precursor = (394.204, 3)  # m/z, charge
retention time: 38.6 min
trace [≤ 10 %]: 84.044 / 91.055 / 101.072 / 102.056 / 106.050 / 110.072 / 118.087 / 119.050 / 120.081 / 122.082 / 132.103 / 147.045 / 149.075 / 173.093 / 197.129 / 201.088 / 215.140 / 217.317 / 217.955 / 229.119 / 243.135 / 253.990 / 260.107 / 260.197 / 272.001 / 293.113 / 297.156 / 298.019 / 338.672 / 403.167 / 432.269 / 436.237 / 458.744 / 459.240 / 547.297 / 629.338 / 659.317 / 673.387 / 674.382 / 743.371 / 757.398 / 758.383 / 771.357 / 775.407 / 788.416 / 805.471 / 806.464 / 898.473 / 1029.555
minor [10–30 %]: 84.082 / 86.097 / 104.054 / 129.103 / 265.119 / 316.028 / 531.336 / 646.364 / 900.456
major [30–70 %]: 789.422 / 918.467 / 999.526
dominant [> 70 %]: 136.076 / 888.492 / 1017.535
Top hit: YEIEDRTRV
Estimated confidence: 99%
PTMs: none
Molecular formula: C50H81N15O18
Calculated mass: 1179.5884 Da
Intensity explained: 57%
Backbone bonds with an ion: 6 of 8
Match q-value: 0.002
Protein: Lysine-specific demethylase 2B (KDM2B, Q8NHM5)
Location: 342-350
Species: Homo sapiens
Neutral mass: 1179.590 Da
Order not shown by the fragments: R6-R8
Peak annotations: y1 (118.09) | y4 (531.34) | y5 (646.36) | y6 (775.41) | y7 (888.49) | y8 (1017.54) | b2 (293.11) | y5-NH3 (629.34) | y6-H2O (757.40) | y6-NH3 (758.38) | y7-NH3²⁺ (436.24) | y8-H2O (999.53) | a2 (265.12) | int EI-CO (215.14) | int EI (243.14) | imm E-H2O (84.04) | imm L/I (86.10) | imm E (102.06) | imm Y (136.08)

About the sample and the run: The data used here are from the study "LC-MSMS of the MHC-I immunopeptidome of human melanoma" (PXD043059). Species sampled: Homo sapiens. Recorded for this sample: extract: MHC class I immunoprecipitated peptides. Sample preparation did not include digestion with a protease. Instrument of acquisition: orbitrap.